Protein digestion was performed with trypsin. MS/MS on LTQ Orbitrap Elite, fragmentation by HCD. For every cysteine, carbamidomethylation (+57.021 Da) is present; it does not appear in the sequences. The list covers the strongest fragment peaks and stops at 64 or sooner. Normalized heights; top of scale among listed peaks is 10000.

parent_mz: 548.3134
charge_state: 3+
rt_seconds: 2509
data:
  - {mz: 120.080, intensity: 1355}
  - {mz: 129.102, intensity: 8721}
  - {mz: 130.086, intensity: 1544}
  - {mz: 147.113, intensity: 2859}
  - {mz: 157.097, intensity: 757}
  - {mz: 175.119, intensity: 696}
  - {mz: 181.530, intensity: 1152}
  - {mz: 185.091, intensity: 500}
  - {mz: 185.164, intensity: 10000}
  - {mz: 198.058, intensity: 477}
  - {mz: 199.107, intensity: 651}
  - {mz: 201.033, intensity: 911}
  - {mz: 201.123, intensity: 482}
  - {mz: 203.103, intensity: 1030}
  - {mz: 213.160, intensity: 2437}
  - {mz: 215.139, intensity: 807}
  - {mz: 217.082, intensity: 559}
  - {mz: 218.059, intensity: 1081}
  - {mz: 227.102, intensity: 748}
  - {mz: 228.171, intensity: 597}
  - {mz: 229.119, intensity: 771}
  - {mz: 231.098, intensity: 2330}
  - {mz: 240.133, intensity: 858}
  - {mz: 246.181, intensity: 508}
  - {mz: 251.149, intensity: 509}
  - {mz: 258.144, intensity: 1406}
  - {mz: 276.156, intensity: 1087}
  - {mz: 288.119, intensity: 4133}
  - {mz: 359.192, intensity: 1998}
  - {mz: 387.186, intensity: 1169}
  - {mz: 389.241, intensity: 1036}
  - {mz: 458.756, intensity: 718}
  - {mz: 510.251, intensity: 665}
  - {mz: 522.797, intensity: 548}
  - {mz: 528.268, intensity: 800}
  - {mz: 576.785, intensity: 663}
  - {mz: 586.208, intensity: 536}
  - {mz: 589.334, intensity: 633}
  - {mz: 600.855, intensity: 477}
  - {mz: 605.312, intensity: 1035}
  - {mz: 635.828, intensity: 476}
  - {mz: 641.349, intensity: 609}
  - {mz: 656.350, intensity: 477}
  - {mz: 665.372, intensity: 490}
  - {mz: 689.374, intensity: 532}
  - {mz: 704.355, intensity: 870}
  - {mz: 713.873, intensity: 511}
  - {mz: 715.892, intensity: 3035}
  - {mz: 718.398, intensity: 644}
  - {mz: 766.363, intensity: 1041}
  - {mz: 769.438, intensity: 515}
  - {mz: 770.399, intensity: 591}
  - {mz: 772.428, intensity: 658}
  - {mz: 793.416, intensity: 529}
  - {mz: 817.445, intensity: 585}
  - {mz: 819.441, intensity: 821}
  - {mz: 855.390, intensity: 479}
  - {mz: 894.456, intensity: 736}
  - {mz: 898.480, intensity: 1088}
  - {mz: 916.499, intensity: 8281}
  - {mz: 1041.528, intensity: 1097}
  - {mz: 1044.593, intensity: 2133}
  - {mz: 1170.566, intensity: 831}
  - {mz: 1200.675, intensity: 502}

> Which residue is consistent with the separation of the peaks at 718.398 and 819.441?
The spacing comes out at 101.043. That corresponds to threonine (T), residue mass 101.048.

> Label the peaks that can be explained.
y1 +K at 147.113, y2 +E at 276.156, y3 +L at 389.241, y5 +SE at 605.312, y6 +L at 718.398, y7 +T at 819.441, y8 +P at 916.499, y8 2+ at 458.756, y9 +K at 1044.593, y9 2+ at 522.797, y11 +GV at 1200.675, y11 2+ at 600.855, y12 2+ +E at 665.372, y13 2+ +T at 715.892, y14 2+ +I at 772.428, b2 +VI at 213.160, y1-H2O at 129.102, y1-NH3 at 130.086, y2-H2O at 258.144, y8-H2O at 898.480, y12-H2O 2+ at 656.350, a2 at 185.164, GV internal at 157.097, PT internal at 199.107, LS internal at 201.123, TE-CO internal at 203.103, IT internal at 215.139, SE internal at 217.082, VK internal at 228.171, TE internal at 231.098, TEG internal at 288.119, TEGV internal at 387.186, PTLSE internal at 528.268, PTLSEL internal at 641.349

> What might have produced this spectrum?
1) VITEGVKPTLSELEK [99%]

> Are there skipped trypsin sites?
Zero missed sites.

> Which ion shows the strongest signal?
m/z 185.164 is due to a2, that is, the first 2 residues (VI), charge 1+, minus CO.

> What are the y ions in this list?
y1, y2, y3, y5, y6, y7, y8, y9, y11, y12, y13 and y14.